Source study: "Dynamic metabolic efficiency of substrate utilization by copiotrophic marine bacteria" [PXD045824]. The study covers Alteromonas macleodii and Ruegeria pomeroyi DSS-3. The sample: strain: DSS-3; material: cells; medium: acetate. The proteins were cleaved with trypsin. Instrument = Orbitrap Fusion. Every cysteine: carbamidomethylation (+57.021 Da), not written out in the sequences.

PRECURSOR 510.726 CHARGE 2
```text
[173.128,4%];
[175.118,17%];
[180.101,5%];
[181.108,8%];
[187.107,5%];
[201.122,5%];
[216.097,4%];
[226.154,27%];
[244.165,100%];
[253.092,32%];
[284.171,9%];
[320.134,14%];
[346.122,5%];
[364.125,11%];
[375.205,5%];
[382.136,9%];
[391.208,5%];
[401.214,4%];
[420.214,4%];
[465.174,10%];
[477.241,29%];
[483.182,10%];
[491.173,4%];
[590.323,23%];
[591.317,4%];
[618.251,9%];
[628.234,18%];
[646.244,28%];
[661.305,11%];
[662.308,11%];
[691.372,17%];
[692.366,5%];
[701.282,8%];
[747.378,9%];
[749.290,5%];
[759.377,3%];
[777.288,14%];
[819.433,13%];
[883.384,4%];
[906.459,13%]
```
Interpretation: HDETYMPK (99%)
Modifications: none | Monoisotopic mass: 1019.4382 Da | Explained intensity: 55% | From protein: Cytochrome c-type biogenesis protein CcmE 1 (ccmE1, Q5LS91) | Residues: 123-130 | Species: Ruegeria pomeroyi | Precursor neutral mass: 1019.437 Da | Residues the ladder does not order: P7-K8
Matched peaks: 226.154 = y2-H2O | 244.165 = y2 | 253.092 = b2 | 346.122 = int DET | 364.125 = b3-H2O | 375.205 = y3 | 382.136 = b3 | 465.174 = b4-H2O | 483.182 = b4 | 618.251 = a5 | 628.234 = b5-H2O | 646.244 = b5 | 749.290 = a6 | 777.288 = b6 | 883.384 = y7
Another precursor seems to contribute: ISQTLGTGSR/2 at m/z 510.28, with 175.118 = y1 | 201.122 = b2 | 477.241 = y5 | 590.323 = y6 | 691.372 = y7 | 819.433 = y8 | 906.459 = y9